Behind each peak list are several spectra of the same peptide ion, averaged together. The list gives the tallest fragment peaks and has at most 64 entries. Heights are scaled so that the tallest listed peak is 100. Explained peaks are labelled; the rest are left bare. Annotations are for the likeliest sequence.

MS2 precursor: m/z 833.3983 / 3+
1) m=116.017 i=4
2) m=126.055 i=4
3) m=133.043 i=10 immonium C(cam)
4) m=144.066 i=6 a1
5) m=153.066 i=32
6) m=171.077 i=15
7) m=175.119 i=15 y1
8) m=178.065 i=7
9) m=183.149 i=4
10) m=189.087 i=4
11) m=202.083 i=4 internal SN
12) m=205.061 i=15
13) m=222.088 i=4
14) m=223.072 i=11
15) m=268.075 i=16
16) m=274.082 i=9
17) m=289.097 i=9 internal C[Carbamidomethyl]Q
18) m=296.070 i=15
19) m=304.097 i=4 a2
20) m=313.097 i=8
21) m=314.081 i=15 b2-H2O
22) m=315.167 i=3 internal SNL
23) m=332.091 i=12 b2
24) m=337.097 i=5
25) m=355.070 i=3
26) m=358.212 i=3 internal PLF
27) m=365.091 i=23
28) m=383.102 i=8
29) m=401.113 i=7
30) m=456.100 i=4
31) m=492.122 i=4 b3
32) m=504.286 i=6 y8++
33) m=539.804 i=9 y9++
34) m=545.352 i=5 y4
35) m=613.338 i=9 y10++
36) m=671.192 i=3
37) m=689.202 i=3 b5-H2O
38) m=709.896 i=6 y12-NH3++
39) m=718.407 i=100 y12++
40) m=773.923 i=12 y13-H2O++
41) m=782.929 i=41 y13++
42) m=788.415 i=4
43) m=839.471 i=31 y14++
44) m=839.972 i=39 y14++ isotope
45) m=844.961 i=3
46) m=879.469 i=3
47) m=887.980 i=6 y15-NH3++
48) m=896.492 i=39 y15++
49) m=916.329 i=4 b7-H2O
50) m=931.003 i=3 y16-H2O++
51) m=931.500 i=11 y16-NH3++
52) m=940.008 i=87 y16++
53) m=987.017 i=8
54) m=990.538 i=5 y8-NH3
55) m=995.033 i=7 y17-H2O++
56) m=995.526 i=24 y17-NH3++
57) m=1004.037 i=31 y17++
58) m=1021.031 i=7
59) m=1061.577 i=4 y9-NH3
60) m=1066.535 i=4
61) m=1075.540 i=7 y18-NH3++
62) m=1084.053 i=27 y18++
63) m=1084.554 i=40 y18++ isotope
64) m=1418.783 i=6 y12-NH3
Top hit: [Acetyl]-EC[Carbamidomethyl]C[Carbamidomethyl]QSNLEPLFAGYIETLRR
Certainty: 99%
Formula: C107H168N30O35S2; Calculated mass: 2497.1730 Da; Order not fixed by the main ion series: E1-C2, P9-L10, G13-E16, T17-R19

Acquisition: The sample is from Homo sapiens. The method of fragmentation was HCD.